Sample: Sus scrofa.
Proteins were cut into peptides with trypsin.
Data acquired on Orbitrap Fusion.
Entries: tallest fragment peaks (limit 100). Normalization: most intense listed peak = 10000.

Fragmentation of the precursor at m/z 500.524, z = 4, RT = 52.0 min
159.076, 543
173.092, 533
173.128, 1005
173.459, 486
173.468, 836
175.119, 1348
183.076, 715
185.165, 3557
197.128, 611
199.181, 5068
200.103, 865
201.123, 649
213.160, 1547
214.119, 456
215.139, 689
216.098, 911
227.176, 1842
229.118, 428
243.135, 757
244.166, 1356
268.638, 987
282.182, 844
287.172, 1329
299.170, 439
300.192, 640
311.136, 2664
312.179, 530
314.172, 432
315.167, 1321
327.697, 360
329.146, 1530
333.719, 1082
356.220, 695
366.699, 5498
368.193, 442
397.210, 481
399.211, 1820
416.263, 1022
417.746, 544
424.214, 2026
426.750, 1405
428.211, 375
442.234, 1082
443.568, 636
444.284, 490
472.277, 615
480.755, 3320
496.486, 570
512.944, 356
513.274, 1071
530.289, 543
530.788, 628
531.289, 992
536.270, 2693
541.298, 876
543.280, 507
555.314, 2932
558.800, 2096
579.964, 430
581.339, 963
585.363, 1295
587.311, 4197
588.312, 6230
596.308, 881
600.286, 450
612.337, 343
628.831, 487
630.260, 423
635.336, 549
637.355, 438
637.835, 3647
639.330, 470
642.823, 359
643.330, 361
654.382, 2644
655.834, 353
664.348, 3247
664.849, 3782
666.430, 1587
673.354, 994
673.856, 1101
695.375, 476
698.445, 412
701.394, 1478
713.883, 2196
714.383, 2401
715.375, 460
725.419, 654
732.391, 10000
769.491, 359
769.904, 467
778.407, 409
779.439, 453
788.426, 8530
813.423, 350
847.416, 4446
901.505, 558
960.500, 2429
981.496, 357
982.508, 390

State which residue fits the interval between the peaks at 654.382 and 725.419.
The observed gap, 71.037, agrees with the residue mass of alanine (A), 71.037.

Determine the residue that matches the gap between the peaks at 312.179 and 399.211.
They sit 87.032 apart, and that matches serine (S) (residue mass 87.032).

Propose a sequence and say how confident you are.
LLEAQVATGGVIDPVHSHR
Estimated confidence: 0.99

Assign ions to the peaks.
159.076 -> int TG; 173.092 -> int AT; 175.119 -> y1; 197.128 -> int PV; 199.181 -> a2; 200.103 -> int AQ; 201.123 -> int ID-CO; 214.119 -> int GGV; 215.139 -> int LE-CO; 216.098 -> int TGG; 227.176 -> b2; 229.118 -> int ID; 243.135 -> int LE; 268.638 -> y4²⁺; 299.170 -> int AQV; 311.136 -> int EAQ-H2O; 312.179 -> y2; 314.172 -> int LEA; 315.167 -> int TGGV; 329.146 -> int EAQ; 356.220 -> b3; 366.699 -> y6²⁺; 399.211 -> y3; 424.214 -> y7²⁺; 442.234 -> int LEAQ; 480.755 -> y8²⁺; 530.289 -> y9²⁺; 530.788 -> y9²⁺+i; 536.270 -> y4; 555.314 -> b5; 558.800 -> y10²⁺; 587.311 -> y11²⁺; 628.831 -> y12-H2O²⁺; 635.336 -> y5; 637.355 -> b6-NH3; 637.835 -> y12²⁺; 654.382 -> b6; 664.348 -> y13-H2O²⁺; 664.849 -> y13-H2O²⁺+i; 673.354 -> y13²⁺; 673.856 -> y13²⁺+i; 713.883 -> y14-H2O²⁺; 714.383 -> y6-H2O; 725.419 -> b7; 732.391 -> y6; 778.407 -> y15-NH3²⁺; 813.423 -> y16-H2O²⁺; 847.416 -> y7; 960.500 -> y8
Likely co-fragmented peptide: VLSIGDGIAR, charge 2, m/z 500.79; its peaks: 213.160 -> b2; 300.192 -> b3; 416.263 -> y4; 531.289 -> y5; 588.312 -> y6; 701.394 -> y7; 788.426 -> y8